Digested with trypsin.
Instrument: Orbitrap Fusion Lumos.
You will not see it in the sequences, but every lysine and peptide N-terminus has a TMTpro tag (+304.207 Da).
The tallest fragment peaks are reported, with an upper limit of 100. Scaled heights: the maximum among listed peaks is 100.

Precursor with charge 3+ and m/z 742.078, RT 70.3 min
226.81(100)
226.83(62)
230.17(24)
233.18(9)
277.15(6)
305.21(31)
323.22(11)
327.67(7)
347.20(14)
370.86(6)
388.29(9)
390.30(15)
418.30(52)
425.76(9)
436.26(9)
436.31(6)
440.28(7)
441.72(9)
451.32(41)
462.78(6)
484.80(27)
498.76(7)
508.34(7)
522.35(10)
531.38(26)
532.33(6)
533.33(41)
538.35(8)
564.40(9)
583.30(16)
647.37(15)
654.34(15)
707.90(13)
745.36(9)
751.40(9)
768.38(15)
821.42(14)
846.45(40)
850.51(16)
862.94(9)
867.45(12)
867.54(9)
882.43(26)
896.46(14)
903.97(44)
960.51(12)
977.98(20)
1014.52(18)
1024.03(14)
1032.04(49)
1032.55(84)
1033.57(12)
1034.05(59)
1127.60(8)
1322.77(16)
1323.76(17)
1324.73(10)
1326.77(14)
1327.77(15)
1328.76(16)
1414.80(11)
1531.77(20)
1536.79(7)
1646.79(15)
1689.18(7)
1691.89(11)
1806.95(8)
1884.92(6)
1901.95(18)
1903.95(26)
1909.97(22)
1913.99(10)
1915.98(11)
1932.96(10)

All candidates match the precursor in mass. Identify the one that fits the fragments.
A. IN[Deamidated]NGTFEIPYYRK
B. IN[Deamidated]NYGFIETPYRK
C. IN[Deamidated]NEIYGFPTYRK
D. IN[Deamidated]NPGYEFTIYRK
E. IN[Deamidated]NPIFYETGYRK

Result: B, IN[Deamidated]NYGFIETPYRK.

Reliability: 98%
Fragment assignments: tag ion (305.21), a1 (390.30), b1 (418.30), y4-NH3++ (425.76), y1 (451.32), y5++ (484.80), b2 (533.33), b3 (647.37), y9++ (707.90), y11++ (846.45), y4-NH3 (850.51), b5 (867.45), y4 (867.54), y12++ (903.97), b6 (1014.52), b7 (1127.60), y9 (1414.80), y11 (1691.89), y12 (1806.95)